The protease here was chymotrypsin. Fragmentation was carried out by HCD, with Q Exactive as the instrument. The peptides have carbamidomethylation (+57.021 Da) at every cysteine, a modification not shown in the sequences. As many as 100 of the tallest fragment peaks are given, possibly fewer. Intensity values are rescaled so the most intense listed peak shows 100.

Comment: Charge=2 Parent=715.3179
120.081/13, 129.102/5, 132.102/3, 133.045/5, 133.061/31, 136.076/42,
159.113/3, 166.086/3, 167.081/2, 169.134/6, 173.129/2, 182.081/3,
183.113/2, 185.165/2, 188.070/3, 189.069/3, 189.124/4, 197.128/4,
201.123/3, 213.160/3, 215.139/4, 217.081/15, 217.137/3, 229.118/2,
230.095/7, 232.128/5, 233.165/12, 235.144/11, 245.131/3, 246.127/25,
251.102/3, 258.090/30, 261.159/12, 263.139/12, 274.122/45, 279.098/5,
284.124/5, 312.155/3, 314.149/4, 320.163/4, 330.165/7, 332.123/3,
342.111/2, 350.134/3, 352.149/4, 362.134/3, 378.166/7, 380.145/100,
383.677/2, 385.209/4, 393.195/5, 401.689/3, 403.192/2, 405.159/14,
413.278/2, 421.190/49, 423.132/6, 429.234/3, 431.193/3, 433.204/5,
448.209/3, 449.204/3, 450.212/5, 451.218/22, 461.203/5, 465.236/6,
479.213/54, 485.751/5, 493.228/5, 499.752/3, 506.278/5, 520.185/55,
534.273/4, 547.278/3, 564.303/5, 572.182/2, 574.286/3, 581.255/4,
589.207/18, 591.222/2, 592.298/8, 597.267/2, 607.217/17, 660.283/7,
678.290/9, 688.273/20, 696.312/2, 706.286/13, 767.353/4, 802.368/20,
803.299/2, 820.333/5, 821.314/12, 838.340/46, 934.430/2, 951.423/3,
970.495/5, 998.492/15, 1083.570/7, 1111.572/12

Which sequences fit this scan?
  TDYVIPCFDSVN, probability 0.99

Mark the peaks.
{"380.15": "b3", "520.19": "internal-PCFD", "479.21": "b4", "838.34": "y7", "136.08": "Y immonium", "133.06": "y1", "451.22": "a4", "607.22": "internal-PCFDS", "217.08": "b2", "405.16": "internal-PCF", "120.08": "F immonium", "706.29": "internal-PCFDSV", "821.31": "y7-NH3", "592.30": "b5", "378.17": "internal-DYV", "423.13": "internal-CFD", "232.13": "y2", "564.30": "a5", "820.33": "y7-H2O", "461.20": "b4-H2O", "581.26": "y5", "352.15": "a3", "362.13": "b3-H2O", "332.12": "internal-FDS-H2O", "574.29": "b5-H2O", "951.42": "y8", "350.13": "internal-FDS", "449.20": "internal-FDSV"}

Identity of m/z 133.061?
You are looking at y1 at m/z 133.061, which corresponds to the last residue (N), charge 1+.

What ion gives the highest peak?
The peak at m/z 380.145 comes from b3, that is, the first 3 residues (TDY), charge 1+.

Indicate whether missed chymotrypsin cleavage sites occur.
Count: 2. Location: after Y3 and F8.